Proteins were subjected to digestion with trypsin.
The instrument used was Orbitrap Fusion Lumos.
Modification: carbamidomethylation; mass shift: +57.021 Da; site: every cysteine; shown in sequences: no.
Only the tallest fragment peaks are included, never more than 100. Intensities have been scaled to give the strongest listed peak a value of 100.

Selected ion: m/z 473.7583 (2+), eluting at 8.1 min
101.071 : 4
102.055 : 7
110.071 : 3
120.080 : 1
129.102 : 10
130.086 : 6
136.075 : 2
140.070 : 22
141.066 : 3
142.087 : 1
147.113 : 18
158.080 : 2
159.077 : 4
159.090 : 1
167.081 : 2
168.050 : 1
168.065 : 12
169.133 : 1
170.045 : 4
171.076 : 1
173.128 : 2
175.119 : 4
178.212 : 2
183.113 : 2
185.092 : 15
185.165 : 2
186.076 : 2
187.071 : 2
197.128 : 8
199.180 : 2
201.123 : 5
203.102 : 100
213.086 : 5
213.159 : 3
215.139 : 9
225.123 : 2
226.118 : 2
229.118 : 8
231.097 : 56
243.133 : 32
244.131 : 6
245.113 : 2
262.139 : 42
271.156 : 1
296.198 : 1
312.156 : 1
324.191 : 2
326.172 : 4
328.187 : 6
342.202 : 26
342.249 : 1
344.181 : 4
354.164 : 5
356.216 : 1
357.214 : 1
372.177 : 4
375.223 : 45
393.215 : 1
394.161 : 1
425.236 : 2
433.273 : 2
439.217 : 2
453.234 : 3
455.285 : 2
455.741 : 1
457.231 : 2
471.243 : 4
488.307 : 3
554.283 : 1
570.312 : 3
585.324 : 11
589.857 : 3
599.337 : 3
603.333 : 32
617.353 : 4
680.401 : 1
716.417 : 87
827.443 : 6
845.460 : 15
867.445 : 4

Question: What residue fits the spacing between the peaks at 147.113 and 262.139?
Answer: Gap: 115.026 | Match: aspartate (D) | Residue mass: 115.027

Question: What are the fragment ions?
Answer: 147.113 (y1) | 262.139 (y2) | 375.223 (y3) | 603.333 (y5) | 716.417 (y6) | 845.460 (y7) | 231.097 (b2) | 344.181 (b3) | 129.102 (y1-18) | 130.086 (y1-17) | 244.131 (y2-18) | 245.113 (y2-17) | 357.214 (y3-18) | 585.324 (y5-18) | 827.443 (y7-18) | 213.086 (b2-18) | 326.172 (b3-18) | 554.283 (b5-18) | 203.102 (a2) | 185.165 (int. VL-28) | 201.123 (int. EV-28) | 213.159 (int. VL) | 215.139 (int. EL-28) | 225.123 (int. EL-18) | 229.118 (int. EV) | 243.133 (int. EL) | 324.191 (int. LEV-18) | 328.187 (int. VLD) | 342.202 (int. LEV) | 354.164 (int. ELE-18) | 372.177 (int. ELE) | 455.285 (int. LEVL) | 457.231 (int. EVLD) | 471.243 (int. ELEV) | 102.055 (imm. E)

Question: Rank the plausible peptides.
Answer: TELEVLDK
Confidence in the match: confident, 98%

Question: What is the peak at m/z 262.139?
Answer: m/z 262.139, ion y2, the last 2 residues (DK), charge 1+.

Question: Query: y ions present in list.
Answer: y1, y2, y3, y5, y6 and y7.